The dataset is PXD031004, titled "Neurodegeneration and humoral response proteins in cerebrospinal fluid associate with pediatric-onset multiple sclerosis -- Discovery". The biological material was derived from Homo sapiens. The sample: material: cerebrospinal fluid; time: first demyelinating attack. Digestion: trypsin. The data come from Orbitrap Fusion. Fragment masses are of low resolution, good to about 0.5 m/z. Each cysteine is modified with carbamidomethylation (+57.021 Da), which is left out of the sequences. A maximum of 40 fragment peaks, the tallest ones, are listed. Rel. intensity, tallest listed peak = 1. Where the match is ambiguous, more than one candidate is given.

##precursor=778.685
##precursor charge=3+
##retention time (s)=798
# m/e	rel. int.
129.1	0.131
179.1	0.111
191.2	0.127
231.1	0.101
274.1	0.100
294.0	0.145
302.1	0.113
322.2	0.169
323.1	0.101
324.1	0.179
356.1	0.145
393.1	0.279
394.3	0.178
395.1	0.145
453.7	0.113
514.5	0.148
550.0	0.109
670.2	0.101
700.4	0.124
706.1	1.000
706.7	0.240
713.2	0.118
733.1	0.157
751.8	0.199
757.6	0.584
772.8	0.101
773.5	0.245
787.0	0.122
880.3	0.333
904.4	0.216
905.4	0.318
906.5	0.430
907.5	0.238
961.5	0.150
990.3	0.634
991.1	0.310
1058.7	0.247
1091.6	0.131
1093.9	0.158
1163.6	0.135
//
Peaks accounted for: {"514.5": "y5", "322.2": "y6++ +E", "550.0": "y10++", "787.0": "y14++", "880.3": "y16++ +GE", "961.5": "y17++ +Y", "990.3": "y18++ +G", "1058.7": "y19++ +H", "706.1": "y19+++", "1093.9": "y20++ +A", "356.1": "b3 +M(ox)AH", "179.1": "b3++", "191.2": "a2", "772.8": "precursor-H2O+++"}
Proposed peptides:
1. M(ox)AHGYGEESEEERGLEPGKGR, 90%
Mods: oxidation on M1; Formula: C95H148N30O37S; Calculated mass: 2333.0342 Da; Cleavages seen: 9 of 20; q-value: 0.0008; Species: Homo sapiens; Precursor neutral mass: 2333.033 Da; Residues whose order the peaks leave open: G6-E7, E8-E11, E12-L15, P17-R21